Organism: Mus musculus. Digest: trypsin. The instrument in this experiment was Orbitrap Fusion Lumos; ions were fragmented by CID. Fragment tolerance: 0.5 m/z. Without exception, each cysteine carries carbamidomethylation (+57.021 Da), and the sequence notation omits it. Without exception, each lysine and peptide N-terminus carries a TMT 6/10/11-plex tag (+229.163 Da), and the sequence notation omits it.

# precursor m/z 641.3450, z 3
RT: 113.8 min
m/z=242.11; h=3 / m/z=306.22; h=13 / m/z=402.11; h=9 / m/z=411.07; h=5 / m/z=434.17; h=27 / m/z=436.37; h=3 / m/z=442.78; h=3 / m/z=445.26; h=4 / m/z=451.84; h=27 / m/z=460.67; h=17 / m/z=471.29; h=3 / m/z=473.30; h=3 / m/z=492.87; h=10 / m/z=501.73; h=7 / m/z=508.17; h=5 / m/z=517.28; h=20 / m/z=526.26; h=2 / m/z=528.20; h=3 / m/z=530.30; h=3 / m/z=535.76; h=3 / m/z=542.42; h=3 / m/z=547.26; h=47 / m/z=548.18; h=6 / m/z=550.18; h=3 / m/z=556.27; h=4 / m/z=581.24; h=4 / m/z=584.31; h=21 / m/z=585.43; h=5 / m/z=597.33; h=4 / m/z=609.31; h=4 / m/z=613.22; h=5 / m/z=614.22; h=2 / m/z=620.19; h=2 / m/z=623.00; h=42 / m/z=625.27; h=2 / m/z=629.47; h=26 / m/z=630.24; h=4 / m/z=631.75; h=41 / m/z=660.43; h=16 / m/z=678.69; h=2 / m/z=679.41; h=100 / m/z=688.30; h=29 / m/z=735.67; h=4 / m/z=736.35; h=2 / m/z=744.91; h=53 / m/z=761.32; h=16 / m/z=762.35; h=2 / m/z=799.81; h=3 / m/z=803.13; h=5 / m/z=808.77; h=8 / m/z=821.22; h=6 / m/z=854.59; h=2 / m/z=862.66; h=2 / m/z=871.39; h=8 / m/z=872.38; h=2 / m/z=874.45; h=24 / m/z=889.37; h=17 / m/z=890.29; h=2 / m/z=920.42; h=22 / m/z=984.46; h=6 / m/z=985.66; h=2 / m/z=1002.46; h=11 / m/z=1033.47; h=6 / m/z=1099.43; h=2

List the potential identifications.
1) SSSENSVLQTLLQMR, high, 99%

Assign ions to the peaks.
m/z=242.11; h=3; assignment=? / m/z=306.22; h=13; assignment=y2 / m/z=402.11; h=9; assignment=? / m/z=411.07; h=5; assignment=? / m/z=434.17; h=27; assignment=y3 / m/z=436.37; h=3; assignment=? / m/z=442.78; h=3; assignment=? / m/z=445.26; h=4; assignment=y7++ / m/z=451.84; h=27; assignment=b7-H2O++ / m/z=460.67; h=17; assignment=b7++ / m/z=471.29; h=3; assignment=? / m/z=473.30; h=3; assignment=b3-H2O / m/z=492.87; h=10; assignment=y8-H2O++ / m/z=501.73; h=7; assignment=y8++ / m/z=508.17; h=5; assignment=? / m/z=517.28; h=20; assignment=b8++ / m/z=526.26; h=2; assignment=? / m/z=528.20; h=3; assignment=? / m/z=530.30; h=3; assignment=? / m/z=535.76; h=3; assignment=? / m/z=542.42; h=3; assignment=? / m/z=547.26; h=47; assignment=y4 / m/z=548.18; h=6; assignment=y4 iso1 / m/z=550.18; h=3; assignment=? / m/z=556.27; h=4; assignment=? / m/z=581.24; h=4; assignment=b9++ / m/z=584.31; h=21; assignment=? / m/z=585.43; h=5; assignment=? / m/z=597.33; h=4; assignment=? / m/z=609.31; h=4; assignment=? / m/z=613.22; h=5; assignment=? / m/z=614.22; h=2; assignment=? / m/z=620.19; h=2; assignment=b4 / m/z=623.00; h=42; assignment=b10-H2O++ / m/z=625.27; h=2; assignment=? / m/z=629.47; h=26; assignment=? / m/z=630.24; h=4; assignment=? / m/z=631.75; h=41; assignment=b10++ / m/z=660.43; h=16; assignment=y5 / m/z=678.69; h=2; assignment=? / m/z=679.41; h=100; assignment=b11-H2O++ / m/z=688.30; h=29; assignment=b11++ / m/z=735.67; h=4; assignment=? / m/z=736.35; h=2; assignment=? / m/z=744.91; h=53; assignment=b12++ / m/z=761.32; h=16; assignment=y6 / m/z=762.35; h=2; assignment=y6 iso1 / m/z=799.81; h=3; assignment=? / m/z=803.13; h=5; assignment=? / m/z=808.77; h=8; assignment=b13++ / m/z=821.22; h=6; assignment=b6 / m/z=854.59; h=2; assignment=? / m/z=862.66; h=2; assignment=? / m/z=871.39; h=8; assignment=? / m/z=872.38; h=2; assignment=? / m/z=874.45; h=24; assignment=b14++ / m/z=889.37; h=17; assignment=y7 / m/z=890.29; h=2; assignment=y7 iso1 / m/z=920.42; h=22; assignment=b7 / m/z=984.46; h=6; assignment=? / m/z=985.66; h=2; assignment=? / m/z=1002.46; h=11; assignment=y8 / m/z=1033.47; h=6; assignment=b8 / m/z=1099.43; h=2; assignment=?

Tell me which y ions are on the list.
y2, y3, y4, y5, y6, y7 and y8.